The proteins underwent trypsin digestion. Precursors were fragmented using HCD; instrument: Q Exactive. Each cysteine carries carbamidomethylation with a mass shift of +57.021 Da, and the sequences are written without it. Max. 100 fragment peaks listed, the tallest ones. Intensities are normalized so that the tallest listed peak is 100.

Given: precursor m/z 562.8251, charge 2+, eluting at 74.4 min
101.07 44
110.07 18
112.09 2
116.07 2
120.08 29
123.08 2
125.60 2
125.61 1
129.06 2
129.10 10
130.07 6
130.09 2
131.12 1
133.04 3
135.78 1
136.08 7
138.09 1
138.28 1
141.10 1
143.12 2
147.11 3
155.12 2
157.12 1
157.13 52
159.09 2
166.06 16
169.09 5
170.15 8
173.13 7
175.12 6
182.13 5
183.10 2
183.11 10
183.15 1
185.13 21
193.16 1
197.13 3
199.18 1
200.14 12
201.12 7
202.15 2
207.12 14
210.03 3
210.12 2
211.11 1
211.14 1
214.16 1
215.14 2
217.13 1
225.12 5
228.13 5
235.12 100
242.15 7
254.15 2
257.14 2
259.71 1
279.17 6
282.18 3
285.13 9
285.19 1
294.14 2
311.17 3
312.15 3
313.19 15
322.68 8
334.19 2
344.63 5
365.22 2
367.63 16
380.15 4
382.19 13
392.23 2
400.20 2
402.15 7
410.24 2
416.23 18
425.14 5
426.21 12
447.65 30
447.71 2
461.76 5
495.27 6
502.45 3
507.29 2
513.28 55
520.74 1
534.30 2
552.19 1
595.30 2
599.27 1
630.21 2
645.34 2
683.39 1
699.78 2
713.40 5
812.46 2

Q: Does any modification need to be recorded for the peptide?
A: No reportable modification.

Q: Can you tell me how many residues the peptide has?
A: The peptide is 10 residues long.

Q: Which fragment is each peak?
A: immonium Q at 101.07 | immonium H at 110.07 | immonium F at 120.08 | a2 at 157.13 | b2 at 185.13 | y2 at 279.17 | a3 at 285.19 | b3 at 313.19 | internal VPH at 334.19 | internal PHF at 382.19 | y3 at 416.23 | y8-18^2 at 461.76 | y4-18 at 495.27 | y4 at 513.28 | y6 at 713.40 | y7 at 812.46

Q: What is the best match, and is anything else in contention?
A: ALQVTVPHFL - confident

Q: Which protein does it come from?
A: BPI fold-containing family B member 2 (BPIFB2, Q8N4F0, Homo sapiens), residues 48 to 57.